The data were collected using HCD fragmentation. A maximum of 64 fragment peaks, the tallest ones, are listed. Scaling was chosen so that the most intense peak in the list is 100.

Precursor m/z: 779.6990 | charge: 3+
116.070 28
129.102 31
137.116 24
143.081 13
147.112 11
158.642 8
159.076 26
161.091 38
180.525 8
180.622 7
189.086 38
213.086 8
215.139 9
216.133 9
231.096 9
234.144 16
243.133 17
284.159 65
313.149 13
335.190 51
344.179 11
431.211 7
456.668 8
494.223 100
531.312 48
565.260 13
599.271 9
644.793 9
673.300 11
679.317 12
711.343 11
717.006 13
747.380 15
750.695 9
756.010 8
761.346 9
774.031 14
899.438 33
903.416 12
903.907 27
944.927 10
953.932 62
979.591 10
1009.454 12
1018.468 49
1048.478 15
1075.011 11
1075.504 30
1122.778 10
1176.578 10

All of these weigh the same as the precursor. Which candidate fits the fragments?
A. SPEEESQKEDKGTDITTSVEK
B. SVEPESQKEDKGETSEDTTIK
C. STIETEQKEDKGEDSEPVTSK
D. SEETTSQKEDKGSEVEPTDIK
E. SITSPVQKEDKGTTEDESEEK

Candidate C: STIETEQKEDKGEDSEPVTSK.

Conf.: 99%
Explained peaks: 147.11 -> y1 | 234.14 -> y2 | 335.19 -> y3 | 531.31 -> y5 | 747.38 -> y7 | 1048.48 -> y10 | 1176.58 -> y11 | 903.42 -> y16++ | 953.93 -> y17++ | 1018.47 -> y18++ | 1075.01 -> y19++ | 717.01 -> y19+++ | 189.09 -> b2 | 431.21 -> b4 | 903.91 -> b16++ | 129.10 -> y1-H2O | 216.13 -> y2-H2O | 944.93 -> y17-H2O++ | 1009.45 -> y18-H2O++ | 284.16 -> b3-H2O | 899.44 -> b8-H2O | 161.09 -> a2 | 774.03 -> precursor-NH3+++ | 213.09 -> int. ET-H2O | 215.14 -> int. TI | 231.10 -> int. ET | 243.13 -> int. IE | 344.18 -> int. TIE